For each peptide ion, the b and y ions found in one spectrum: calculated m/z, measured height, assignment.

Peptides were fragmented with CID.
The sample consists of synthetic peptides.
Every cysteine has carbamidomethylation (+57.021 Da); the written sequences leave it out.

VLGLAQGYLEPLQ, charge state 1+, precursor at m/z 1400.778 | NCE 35
486.256=10 y4
582.361=20 b6
762.403=10 y6
802.446=100 b8
819.425=60 y7
915.530=160 b9
947.483=50 y8
1018.520=40 y9
1044.572=999 b10
1141.625=40 b11
1188.626=70 y11
1254.709=300 b12

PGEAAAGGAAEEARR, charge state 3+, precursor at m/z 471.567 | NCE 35
155.081=70 b2
175.119=60 y1
201.632=20 y3²⁺
266.154=40 y4²⁺
284.124=130 b3
331.220=20 y2
355.161=110 b4
366.193=10 y6²⁺
401.712=30 y7²⁺
402.257=30 y3
426.198=180 b5
430.223=70 y8²⁺
458.733=170 y9²⁺
494.252=509 y10²⁺
497.235=40 b6
529.771=480 y11²⁺
554.257=10 b7
565.289=529 y12²⁺
611.278=30 b8
619.792=50 b14²⁺
629.810=460 y13²⁺
658.321=999 y14²⁺
660.342=40 y5

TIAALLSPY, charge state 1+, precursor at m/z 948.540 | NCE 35
279.134=13 y2
357.213=26 b4
366.166=26 y3
470.297=77 b5
583.381=256 b6
592.334=38 y5
663.371=64 y6
670.413=999 b7
734.408=38 y7
767.466=102 b8

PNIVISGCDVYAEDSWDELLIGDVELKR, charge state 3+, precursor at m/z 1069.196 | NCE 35
325.187=40 b3
416.298=10 y3
424.255=80 b4
537.340=60 b5
545.341=20 y4
578.358=10 y10²⁺
624.372=30 b6
642.880=20 y11²⁺
644.409=60 y5
681.393=20 b7
759.436=30 y6
816.457=140 y7
836.949=50 y14²⁺
841.424=20 b8
894.462=60 y15²⁺
929.541=110 y8
956.451=40 b9
958.984=20 y16²⁺
994.502=90 y17²⁺
1042.625=100 y9
1055.519=70 b10
1076.034=20 y18²⁺
1125.568=160 y19²⁺
1155.710=30 y10
1183.082=60 y20²⁺
1218.582=30 b11
1263.097=150 y21²⁺
1284.752=50 y11
1289.620=30 b12
1291.608=410 y22²⁺
1335.124=999 y23²⁺
1391.666=699 y24²⁺
1399.779=20 y12
1418.662=20 b13
1441.200=400 y25²⁺
1497.742=120 y26²⁺
1533.689=30 b14
1554.763=10 y27²⁺
1672.891=20 y14
1787.917=20 y15

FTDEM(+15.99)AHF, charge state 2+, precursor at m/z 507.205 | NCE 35
166.086=87 y1
249.123=293 b2
261.112=11 y4²⁺
303.145=54 y2
364.150=43 b3
374.182=65 y3
383.147=33 y6²⁺
424.666=206 b7²⁺
433.671=174 y7²⁺
493.193=87 b4
521.218=65 y4
640.228=33 b5
650.260=119 y5
711.265=22 b6
765.287=999 y6
848.324=119 b7
866.335=141 y7

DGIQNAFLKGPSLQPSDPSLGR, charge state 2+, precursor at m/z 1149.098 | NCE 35
528.241=10 b5
529.309=999 y5
599.278=30 b6
719.886=10 y14²⁺
731.368=10 y7
746.347=30 b7
828.421=200 y8
859.431=50 b8
885.481=20 y17²⁺
942.502=20 y18²⁺
956.480=30 y9
987.526=20 b9
1006.532=20 y19²⁺
1044.547=80 b10
1069.564=20 y10
1091.584=410 y21²⁺
1156.596=10 y11
1253.648=160 y12
1310.670=529 y13
1341.716=20 b13
1438.765=140 y14
1469.775=60 b14
1551.849=70 y15
1653.859=70 b16
1698.917=30 y16
1768.886=460 b17
1769.954=569 y17

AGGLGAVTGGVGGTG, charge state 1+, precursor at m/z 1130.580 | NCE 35
390.198=30 y5
447.220=15 y6
504.241=89 y7
526.298=45 b7
605.289=611 y8
627.346=149 b8
684.367=149 b9
704.357=164 y9
741.389=209 b10
775.394=89 y10
832.416=164 y11
840.457=895 b11
897.479=328 b12
945.500=60 y12
954.500=298 b13
1002.521=462 y13
1055.548=999 b14
1059.543=15 y14